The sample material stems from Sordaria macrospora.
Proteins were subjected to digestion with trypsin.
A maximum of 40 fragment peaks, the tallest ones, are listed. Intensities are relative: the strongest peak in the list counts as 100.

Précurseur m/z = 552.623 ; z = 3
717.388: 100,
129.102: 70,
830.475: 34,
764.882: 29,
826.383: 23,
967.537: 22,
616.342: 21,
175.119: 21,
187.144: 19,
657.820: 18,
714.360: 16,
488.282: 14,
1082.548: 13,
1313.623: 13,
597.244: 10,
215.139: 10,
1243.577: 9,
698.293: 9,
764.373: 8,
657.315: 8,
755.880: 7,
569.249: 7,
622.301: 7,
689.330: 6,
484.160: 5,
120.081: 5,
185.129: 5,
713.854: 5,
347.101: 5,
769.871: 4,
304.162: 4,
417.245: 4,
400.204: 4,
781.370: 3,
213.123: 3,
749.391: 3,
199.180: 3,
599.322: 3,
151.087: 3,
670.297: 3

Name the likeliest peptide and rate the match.
KTIAC(cam)DHITQALER
Conf.: firm

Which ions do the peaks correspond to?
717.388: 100 y6,
129.102: 70 ?,
830.475: 34 y7,
764.882: 29 ?,
826.383: 23 b7,
967.537: 22 y8,
616.342: 21 y5,
175.119: 21 y1,
187.144: 19 internal TI-CO,
657.820: 18 ?,
714.360: 16 ?,
488.282: 14 y4,
1082.548: 13 y9,
1313.623: 13 y11,
597.244: 10 ?,
215.139: 10 internal TI,
1243.577: 9 ?,
698.293: 9 ?,
764.373: 8 y13 2+,
657.315: 8 y11 2+,
755.880: 7 y13-NH3 2+,
569.249: 7 ?,
622.301: 7 ?,
689.330: 6 b6,
484.160: 5 internal AC(cam)DH,
120.081: 5 ?,
185.129: 5 internal IA,
713.854: 5 y12 2+,
347.101: 5 internal AC(cam)D,
769.871: 4 ?,
304.162: 4 y2,
417.245: 4 y3,
400.204: 4 ?,
781.370: 3 ?,
213.123: 3 b2-NH3,
749.391: 3 ?,
199.180: 3 ?,
599.322: 3 y5-NH3,
151.087: 3 ?,
670.297: 3 ?

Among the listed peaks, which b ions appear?
b6 and b7.

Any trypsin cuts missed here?
1 missed, following K1.